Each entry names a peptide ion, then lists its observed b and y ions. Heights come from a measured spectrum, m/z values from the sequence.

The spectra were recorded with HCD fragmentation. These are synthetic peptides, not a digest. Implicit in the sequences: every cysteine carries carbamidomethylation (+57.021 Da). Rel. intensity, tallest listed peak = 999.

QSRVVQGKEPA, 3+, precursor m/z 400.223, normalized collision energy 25
pico 187.108 intens. 999 y2
pico 236.137 intens. 69 b4²⁺
pico 285.672 intens. 138 b5²⁺
pico 315.166 intens. 310 y6²⁺
pico 316.150 intens. 69 y3
pico 444.245 intens. 34 y4
pico 471.267 intens. 172 b4
pico 492.285 intens. 69 y9²⁺
pico 501.267 intens. 758 y5
pico 506.780 intens. 207 b9²⁺
pico 535.801 intens. 517 y10²⁺
pico 555.307 intens. 69 b10²⁺
pico 570.336 intens. 379 b5
pico 629.325 intens. 310 y6
pico 755.416 intens. 103 b7

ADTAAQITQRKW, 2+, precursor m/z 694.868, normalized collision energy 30
pico 187.071 intens. 110 b2
pico 205.097 intens. 40 y1
pico 288.119 intens. 390 b3
pico 333.192 intens. 100 y2
pico 359.156 intens. 360 b4
pico 430.193 intens. 330 b5
pico 480.275 intens. 130 y7²⁺
pico 489.293 intens. 150 y3
pico 515.793 intens. 270 y8²⁺
pico 528.775 intens. 20 b10²⁺
pico 551.312 intens. 220 y9²⁺
pico 558.252 intens. 220 b6
pico 592.823 intens. 150 b11²⁺
pico 601.836 intens. 999 y10²⁺
pico 617.352 intens. 180 y4
pico 659.349 intens. 130 y11²⁺
pico 671.336 intens. 130 b7
pico 718.399 intens. 839 y5
pico 772.384 intens. 30 b8
pico 831.484 intens. 659 y6
pico 959.542 intens. 599 y7
pico 1030.579 intens. 529 y8
pico 1056.543 intens. 90 b10
pico 1101.616 intens. 120 y9
pico 1184.638 intens. 40 b11
pico 1202.664 intens. 50 y10

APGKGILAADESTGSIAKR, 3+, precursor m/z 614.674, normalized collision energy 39
pico 169.097 intens. 140 b2
pico 175.119 intens. 749 y1
pico 226.119 intens. 70 b3
pico 244.171 intens. 30 y4²⁺
pico 287.687 intens. 50 y5²⁺
pico 303.214 intens. 130 y2
pico 316.198 intens. 90 y6²⁺
pico 319.205 intens. 50 b7²⁺
pico 354.214 intens. 120 b4
pico 354.724 intens. 70 b8²⁺
pico 366.722 intens. 110 y7²⁺
pico 374.251 intens. 430 y3
pico 390.242 intens. 10 b9²⁺
pico 410.238 intens. 50 y8²⁺
pico 411.235 intens. 80 b5
pico 447.756 intens. 60 b10²⁺
pico 474.759 intens. 20 y9²⁺
pico 487.335 intens. 200 y4
pico 524.319 intens. 260 b6
pico 532.273 intens. 30 y10²⁺
pico 567.791 intens. 20 y11²⁺
pico 574.367 intens. 310 y5
pico 603.310 intens. 30 y12²⁺
pico 631.389 intens. 999 y6
pico 637.403 intens. 270 b7
pico 708.440 intens. 210 b8
pico 732.436 intens. 529 y7
pico 744.904 intens. 10 y15²⁺
pico 779.477 intens. 80 b9
pico 819.468 intens. 579 y8
pico 837.463 intens. 20 y17²⁺
pico 894.504 intens. 120 b10
pico 948.511 intens. 210 y9
pico 1023.547 intens. 20 b11
pico 1063.538 intens. 190 y10
pico 1134.575 intens. 110 y11
pico 1205.612 intens. 90 y12
pico 1318.696 intens. 50 y13

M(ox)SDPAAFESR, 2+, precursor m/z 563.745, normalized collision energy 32
pico 175.119 intens. 70 y1
pico 235.075 intens. 310 b2
pico 262.151 intens. 130 y2
pico 350.102 intens. 200 b3
pico 389.198 intens. 160 y7²⁺
pico 391.194 intens. 70 y3
pico 446.712 intens. 20 y8²⁺
pico 518.192 intens. 10 b5
pico 538.262 intens. 180 y4
pico 589.229 intens. 10 b6
pico 609.299 intens. 170 y5
pico 680.336 intens. 140 y6
pico 777.389 intens. 999 y7
pico 892.416 intens. 130 y8
pico 979.448 intens. 60 y9

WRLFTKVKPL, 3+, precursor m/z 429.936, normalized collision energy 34
pico 132.102 intens. 128 y1
pico 229.155 intens. 999 y2
pico 292.710 intens. 29 y5²⁺
pico 343.188 intens. 228 b2
pico 343.234 intens. 29 y6²⁺
pico 357.250 intens. 143 y3
pico 456.272 intens. 171 b3
pico 466.279 intens. 86 b7²⁺
pico 530.327 intens. 86 b8²⁺
pico 584.413 intens. 57 y5
pico 603.340 intens. 228 b4
pico 685.461 intens. 14 y6
pico 704.388 intens. 114 b5
pico 832.483 intens. 143 b6
pico 931.551 intens. 86 b7

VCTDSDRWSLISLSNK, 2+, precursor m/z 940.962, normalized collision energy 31
pico 147.113 intens. 440 y1
pico 260.106 intens. 320 b2
pico 261.156 intens. 639 y2
pico 348.188 intens. 879 y3
pico 461.272 intens. 250 y4
pico 548.304 intens. 909 y5
pico 554.230 intens. 90 b9²⁺
pico 602.346 intens. 130 y10²⁺
pico 610.772 intens. 120 b10²⁺
pico 661.388 intens. 200 y6
pico 703.375 intens. 260 y12²⁺
pico 710.830 intens. 70 b12²⁺
pico 811.413 intens. 160 y14²⁺
pico 834.341 intens. 280 b7
pico 861.504 intens. 110 y8
pico 891.428 intens. 270 y15²⁺
pico 1020.420 intens. 80 b8
pico 1047.583 intens. 80 y9
pico 1107.452 intens. 250 b9
pico 1203.684 intens. 130 y10
pico 1220.536 intens. 749 b10
pico 1333.620 intens. 999 b11
pico 1420.653 intens. 450 b12
pico 1520.770 intens. 50 y13
pico 1533.737 intens. 460 b13
pico 1620.769 intens. 310 b14
pico 1621.818 intens. 130 y14
pico 1734.812 intens. 170 b15

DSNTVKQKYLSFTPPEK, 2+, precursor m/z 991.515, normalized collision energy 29
pico 147.113 intens. 50 y1
pico 373.208 intens. 160 y3
pico 418.157 intens. 170 b4
pico 470.261 intens. 999 y4
pico 517.225 intens. 50 b5
pico 571.309 intens. 120 y5
pico 733.406 intens. 90 y12²⁺
pico 773.379 intens. 120 b7
pico 782.940 intens. 40 y13²⁺
pico 805.409 intens. 150 y7
pico 833.464 intens. 60 y14²⁺
pico 901.474 intens. 50 b8
pico 918.493 intens. 120 y8
pico 934.002 intens. 180 y16²⁺
pico 1081.556 intens. 80 y9
pico 1177.621 intens. 70 b10
pico 1209.651 intens. 80 y10
pico 1337.710 intens. 50 y11
pico 1465.805 intens. 60 y12
pico 1512.769 intens. 70 b13

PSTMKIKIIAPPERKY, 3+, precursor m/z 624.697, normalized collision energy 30
pico 182.081 intens. 190 y1
pico 185.092 intens. 120 b2
pico 286.140 intens. 50 b3
pico 310.176 intens. 50 y2
pico 346.690 intens. 40 y5²⁺
pico 393.731 intens. 60 b7²⁺
pico 395.216 intens. 719 y6²⁺
pico 417.180 intens. 20 b4
pico 430.735 intens. 100 y7²⁺
pico 450.273 intens. 150 b8²⁺
pico 466.277 intens. 30 y3
pico 506.815 intens. 120 b9²⁺
pico 542.333 intens. 200 b10²⁺
pico 545.275 intens. 70 b5
pico 590.860 intens. 40 b11²⁺
pico 658.359 intens. 100 b6
pico 692.373 intens. 370 y5
pico 728.456 intens. 50 y12²⁺
pico 786.454 intens. 50 b7
pico 789.425 intens. 999 y6
pico 844.500 intens. 50 y14²⁺
pico 860.462 intens. 350 y7
pico 888.016 intens. 110 y15²⁺
pico 973.547 intens. 190 y8
pico 1012.622 intens. 30 b9
pico 1083.659 intens. 90 b10
pico 1086.631 intens. 60 y9
pico 1214.726 intens. 30 y10